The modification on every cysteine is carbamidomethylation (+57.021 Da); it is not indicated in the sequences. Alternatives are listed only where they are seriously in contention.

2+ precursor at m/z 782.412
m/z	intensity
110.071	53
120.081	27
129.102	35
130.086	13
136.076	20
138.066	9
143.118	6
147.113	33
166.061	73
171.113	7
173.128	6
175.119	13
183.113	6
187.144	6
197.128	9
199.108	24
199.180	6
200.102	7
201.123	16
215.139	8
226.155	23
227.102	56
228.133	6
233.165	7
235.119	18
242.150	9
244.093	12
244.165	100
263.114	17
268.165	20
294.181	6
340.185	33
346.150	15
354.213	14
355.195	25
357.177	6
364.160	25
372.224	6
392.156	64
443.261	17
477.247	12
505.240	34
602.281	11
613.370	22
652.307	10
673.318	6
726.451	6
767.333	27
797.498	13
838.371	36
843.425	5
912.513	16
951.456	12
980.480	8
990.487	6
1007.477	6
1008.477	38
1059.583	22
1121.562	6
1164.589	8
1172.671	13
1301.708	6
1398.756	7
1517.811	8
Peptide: [+27.9949]-HPELFDALGIAQPK (prob. 90%)
Mods: formylation on the N-terminus | Elemental formula: C72H110N18O21 | Theoretical neutral mass: 1562.8093 Da | Bond coverage: 13 of 13 | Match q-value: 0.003
Marked peaks:
- immonium H, 110.071
- immonium F, 120.081
- y1-H2O, 129.102
- y1-NH3, 130.086
- a1, 138.066
- int. LG-CO, 143.118
- y1, 147.113
- b1, 166.061
- int. LG, 171.113
- int. PE-CO, 199.108
- int. AQ, 200.102
- y2-H2O, 226.155
- int. PE, 227.102
- a2, 235.119
- int. ALG, 242.150
- y2, 244.165
- b2, 263.114
- int. PEL, 340.185
- y3-H2O, 354.213
- y3-NH3, 355.195
- int. DALG, 357.177
- a3, 364.160
- y3, 372.224
- b3, 392.156
- y4, 443.261
- a4, 477.247
- b4, 505.240
- int. PELFD, 602.281
- y6, 613.370
- b5, 652.307
- int. PELFDA, 673.318
- y7, 726.451
- b6, 767.333
- b7, 838.371
- y9, 912.513
- b8, 951.456
- a9, 980.480
- b9, 1008.477
- y10, 1059.583
- b10, 1121.562
- y11, 1172.671
- y12, 1301.708
- y13, 1398.756

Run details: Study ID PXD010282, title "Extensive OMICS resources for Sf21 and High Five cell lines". The study covers Spodoptera frugiperda and Trichoplusia ni. Conditions of this sample: strain: Sf21; material: cells; extract: tryptic peptides, high pH reversed-phase prefractionated; method: MaxQuant Andromeda peak list, HCD FTMS. The protease here was trypsin. Peaks come from MaxQuant's processed lists, in which most multiply charged fragments are given as 1+.